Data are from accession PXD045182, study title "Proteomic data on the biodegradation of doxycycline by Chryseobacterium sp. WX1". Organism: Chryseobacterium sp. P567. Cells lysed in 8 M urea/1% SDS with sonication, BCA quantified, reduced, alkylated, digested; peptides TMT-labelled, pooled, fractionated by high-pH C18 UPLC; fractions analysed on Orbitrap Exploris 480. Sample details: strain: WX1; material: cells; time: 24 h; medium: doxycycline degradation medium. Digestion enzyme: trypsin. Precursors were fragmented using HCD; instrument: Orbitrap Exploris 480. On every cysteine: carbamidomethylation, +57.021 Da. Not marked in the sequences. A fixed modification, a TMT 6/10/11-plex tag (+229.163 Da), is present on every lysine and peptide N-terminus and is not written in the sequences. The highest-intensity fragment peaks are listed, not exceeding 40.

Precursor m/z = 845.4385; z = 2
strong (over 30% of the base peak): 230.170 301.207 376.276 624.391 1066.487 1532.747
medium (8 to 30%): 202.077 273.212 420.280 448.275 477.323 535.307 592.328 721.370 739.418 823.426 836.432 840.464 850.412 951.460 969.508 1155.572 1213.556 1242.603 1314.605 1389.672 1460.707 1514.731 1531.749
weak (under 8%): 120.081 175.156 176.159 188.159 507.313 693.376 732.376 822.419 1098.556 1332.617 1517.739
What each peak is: 376.28 is y1 +K | 477.32 is y2 +T | 624.39 is y3 +F | 739.42 is y4 +D | 840.46 is y5 +T | 969.51 is y6 +E | 1098.56 is y7 +E | 1155.57 is y8 +G | 1242.60 is y9 +S | 1389.67 is y10 +F | 301.21 is b1 +A | 448.28 is b2 +F | 535.31 is b3 +S | 592.33 is b4 +G | 721.37 is b5 +E | 850.41 is b6 +E | 951.46 is b7 +T | 1066.49 is b8 +D | 1213.56 is b9 +F | 1314.61 is b10 +T | 273.21 is a1 | 420.28 is a2 | 507.31 is a3 | 693.38 is a5 | 822.42 is a6 | 836.43 is precursor-18(2+) | 120.08 is immonium F | 230.17 is cleaved tag
Best candidate: AFSGEETDFTK (99%)
Formula: C70[13C]8H118N14[15N]2O25; Explained intensity: 76%; Bonds covered: 10 of 10; Order taken from the database: none